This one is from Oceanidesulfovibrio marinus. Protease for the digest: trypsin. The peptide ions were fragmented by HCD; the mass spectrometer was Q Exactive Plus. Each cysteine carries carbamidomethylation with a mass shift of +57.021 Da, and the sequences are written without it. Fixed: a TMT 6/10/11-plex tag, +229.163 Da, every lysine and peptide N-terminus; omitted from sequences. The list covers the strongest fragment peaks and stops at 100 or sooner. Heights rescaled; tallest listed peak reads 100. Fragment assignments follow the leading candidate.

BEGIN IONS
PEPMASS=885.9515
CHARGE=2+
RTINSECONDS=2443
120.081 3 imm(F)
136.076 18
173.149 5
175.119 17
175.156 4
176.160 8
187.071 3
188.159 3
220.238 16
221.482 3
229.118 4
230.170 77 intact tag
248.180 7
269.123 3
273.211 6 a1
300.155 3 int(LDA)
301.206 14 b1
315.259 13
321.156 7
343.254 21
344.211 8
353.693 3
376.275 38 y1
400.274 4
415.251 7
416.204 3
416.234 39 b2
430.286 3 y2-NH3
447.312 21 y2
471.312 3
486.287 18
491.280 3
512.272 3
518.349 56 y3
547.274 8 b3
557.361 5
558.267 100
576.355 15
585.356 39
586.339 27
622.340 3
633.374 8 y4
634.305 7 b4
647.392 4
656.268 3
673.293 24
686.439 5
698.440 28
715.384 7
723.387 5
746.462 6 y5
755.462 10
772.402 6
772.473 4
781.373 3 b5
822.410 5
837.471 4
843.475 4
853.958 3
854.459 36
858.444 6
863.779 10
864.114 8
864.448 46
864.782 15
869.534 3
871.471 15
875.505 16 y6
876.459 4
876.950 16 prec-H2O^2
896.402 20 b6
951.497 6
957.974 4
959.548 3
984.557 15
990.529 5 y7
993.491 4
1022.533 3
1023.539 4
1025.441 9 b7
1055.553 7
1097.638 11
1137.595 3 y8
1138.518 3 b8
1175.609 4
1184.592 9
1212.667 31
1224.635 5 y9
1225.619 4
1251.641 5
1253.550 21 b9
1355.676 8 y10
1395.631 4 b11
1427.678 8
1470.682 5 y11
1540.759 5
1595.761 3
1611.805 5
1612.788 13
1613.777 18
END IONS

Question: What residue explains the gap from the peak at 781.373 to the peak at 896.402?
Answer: A residue mass of 115.027, that of aspartate (D), matches the observed gap of 115.029.

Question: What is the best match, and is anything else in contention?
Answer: ADMSFDELDAAK [0.99]

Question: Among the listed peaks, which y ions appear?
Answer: y1, y2, y3, y4, y5, y6, y7, y8, y9, y10 and y11.

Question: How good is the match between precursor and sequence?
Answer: Referenced to the computed m/z of 885.9528, the error is -1.5 ppm.